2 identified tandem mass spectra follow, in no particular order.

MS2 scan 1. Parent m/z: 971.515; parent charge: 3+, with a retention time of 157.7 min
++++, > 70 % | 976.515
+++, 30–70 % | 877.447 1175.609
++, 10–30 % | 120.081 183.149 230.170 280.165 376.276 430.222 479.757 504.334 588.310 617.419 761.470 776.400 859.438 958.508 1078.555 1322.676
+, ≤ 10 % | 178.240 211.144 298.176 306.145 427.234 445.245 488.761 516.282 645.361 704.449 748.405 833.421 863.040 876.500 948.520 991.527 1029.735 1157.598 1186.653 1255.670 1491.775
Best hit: [TMT6plex]-GIGMGMTVPISFAVFPSDDGSLQK[TMT6plex] (confidence 99%)
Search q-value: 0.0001
Neutral mass: 2911.523 Da
Interpreted peaks:
mz,ion
120.08,imm(F)
183.15,internal PI-CO
211.14,internal PI
230.17,whole tag
280.17,internal TVP-H2O
298.18,internal TVP
306.15,internal SFA
376.28,y1
445.25,internal PISF
504.33,y2
516.28,internal PISFA
588.31,y9²⁺
617.42,y3
645.36,b5
704.45,y4
748.41,a6
761.47,y5
776.40,b6
859.44,b7-H2O
876.50,y6
877.45,b7
948.52,a8
958.51,b8-H2O
976.52,b8
991.53,y7
1078.56,y8
1157.60,y9-H2O
1175.61,y9
1186.65,b10
1255.67,b11-H2O
1322.68,y10

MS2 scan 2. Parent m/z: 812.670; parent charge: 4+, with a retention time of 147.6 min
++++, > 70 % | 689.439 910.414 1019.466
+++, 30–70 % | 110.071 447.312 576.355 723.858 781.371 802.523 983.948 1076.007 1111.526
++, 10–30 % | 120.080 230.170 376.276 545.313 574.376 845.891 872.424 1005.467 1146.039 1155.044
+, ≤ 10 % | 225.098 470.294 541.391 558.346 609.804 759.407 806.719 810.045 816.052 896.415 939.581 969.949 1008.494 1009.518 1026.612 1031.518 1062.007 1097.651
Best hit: [TMT6plex]-LSDVDRDGMLDDEEFALASHLIEAK[TMT6plex] (confidence 99%)
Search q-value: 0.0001
Neutral mass: 3246.651 Da
Interpreted peaks:
mz,ion
110.07,imm(H)
120.08,imm(F)
225.10,internal SH
230.17,whole tag
376.28,y1
447.31,y2
470.29,y6²⁺
545.31,b3
558.35,y3-H2O
576.36,y3
609.80,b9²⁺
689.44,y4
723.86,b11²⁺
759.41,b5
781.37,b12²⁺
802.52,y5
816.05,b20³⁺
845.89,b13²⁺
910.41,b14²⁺
939.58,y6
983.95,b15²⁺
1019.47,b16²⁺
1026.61,y7
1076.01,b17²⁺
1097.65,y8
1111.53,b18²⁺
1146.04,b19-H2O²⁺
1155.04,b19²⁺

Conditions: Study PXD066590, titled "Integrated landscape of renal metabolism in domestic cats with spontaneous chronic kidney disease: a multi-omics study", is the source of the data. Species: Felis catus. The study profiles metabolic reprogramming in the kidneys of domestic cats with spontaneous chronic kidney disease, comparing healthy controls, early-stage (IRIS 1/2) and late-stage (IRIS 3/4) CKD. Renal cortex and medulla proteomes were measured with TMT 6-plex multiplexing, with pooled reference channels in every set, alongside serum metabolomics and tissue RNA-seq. Sample conditions: material: kidney medulla. Protein digestion was performed with trypsin. Instrument | Orbitrap Fusion Lumos.